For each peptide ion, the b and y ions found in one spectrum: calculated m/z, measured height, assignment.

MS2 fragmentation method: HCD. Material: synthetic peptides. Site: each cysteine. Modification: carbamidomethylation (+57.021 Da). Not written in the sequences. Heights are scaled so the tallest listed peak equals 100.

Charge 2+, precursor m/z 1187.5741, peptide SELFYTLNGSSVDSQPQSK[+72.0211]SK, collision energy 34
(746.404,100) [y6]; (330.166,32) [b3]; (217.082,27) [b2]; (1406.676,22) [y13]; (521.293,20) [y4]; (961.495,17) [y8]
(1076.522,13) [y9]; (1520.719,11) [y14]; (1262.622,10) [y11]; (477.234,9) [b4]; (434.261,9) [y3]; (147.113,7) [y1]
(1175.590,7) [y10]; (234.145,6) [y2]; (1349.654,5) [y12]

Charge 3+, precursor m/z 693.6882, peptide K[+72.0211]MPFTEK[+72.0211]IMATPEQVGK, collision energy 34
(657.357,100) [y6]; (960.482,58) [y9]; (758.404,45) [y7]; (829.441,42) [y8]; (1006.491,33) [b7]; (1073.566,25) [y10]
(806.375,20) [b6]; (204.134,19) [y2]; (147.113,18) [y1]; (332.164,18) [b2]; (503.749,14) [b7++]; (329.182,13) [y6++]
(303.203,13) [y3]; (576.285,10) [b4]; (560.304,9) [y5]; (431.261,9) [y4]; (1119.575,8) [b8]

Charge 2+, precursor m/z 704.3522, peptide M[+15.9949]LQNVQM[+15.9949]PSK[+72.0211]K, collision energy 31
(531.314,100) [y4]; (806.408,70) [y6]; (261.127,67) [b2]; (389.185,55) [b3]; (1019.519,54) [y8]; (147.113,54) [y1]
(905.476,44) [y7]; (602.297,37) [b5]; (678.349,35) [y5]; (1147.578,28) [y9]; (503.228,26) [b4]; (574.292,22) [y9++]
(347.229,13) [y2]; (434.261,13) [y3]

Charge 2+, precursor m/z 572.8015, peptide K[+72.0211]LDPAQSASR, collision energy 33
(716.369,100) [y7]; (831.396,49) [y8]; (429.234,24) [b3]; (314.207,12) [b2]; (944.480,11) [y9]; (420.220,6) [y4]
(548.279,5) [y5]; (175.119,5) [y1]; (619.316,4) [y6]; (358.688,4) [y7++]; (333.188,2) [y3]; (262.151,1) [y2]
(416.201,1) [y8++]; (812.415,1) [b7]; (725.383,1) [b6]; (883.452,1) [b8]; (597.324,1) [b5]

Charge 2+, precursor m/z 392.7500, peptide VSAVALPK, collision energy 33
(244.166,100) [y2]; (258.145,20) [b3]; (685.424,19) [y7]; (147.113,13) [y1]; (598.392,13) [y6]; (357.250,10) [y3]
(187.108,10) [b2]; (428.287,9) [y4]; (527.355,8) [y5]; (428.250,7) [b5]; (541.334,1) [b6]

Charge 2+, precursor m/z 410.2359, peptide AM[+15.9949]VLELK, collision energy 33
(147.113,100) [y1]; (260.197,90) [y2]; (601.392,58) [y5]; (219.080,51) [b2]; (502.324,49) [y4]; (389.239,21) [y3]
(318.148,12) [b3]; (748.427,8) [y6]

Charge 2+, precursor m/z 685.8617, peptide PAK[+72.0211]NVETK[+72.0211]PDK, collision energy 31
(359.193,100) [y3]; (147.113,76) [y1]; (369.213,67) [b3]; (169.097,51) [b2]; (483.256,39) [b4]; (1002.510,38) [y8]
(789.399,36) [y6]; (1273.663,29) [y10]; (660.356,21) [y5]; (601.817,19) [y9++]; (1202.626,18) [y9]; (888.467,18) [y7]
(262.140,16) [y2]; (582.325,15) [b5]; (559.309,14) [y4]; (395.203,11) [y6++]; (711.367,11) [b6]; (637.335,7) [y10++]
(1012.531,3) [b8]; (1224.611,2) [b10]; (812.415,1) [b7]

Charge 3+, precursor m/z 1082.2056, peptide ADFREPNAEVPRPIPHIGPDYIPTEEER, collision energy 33
(1036.495,100) [y8]; (175.119,84) [y1]; (304.162,73) [y2]; (1313.667,37) [y23++]; (1030.459,32) [b9]; (1105.061,29) [b20++]
(1305.596,28) [y11]; (1108.079,27) [y19++]; (490.241,23) [b4]; (760.347,23) [y6]; (433.204,21) [y3]; (619.283,18) [b5]
(1129.527,17) [b10]; (1418.680,12) [y12]; (1248.574,12) [y10]; (1186.593,11) [b21++]; (796.913,11) [b14++]; (826.899,10) [y14++]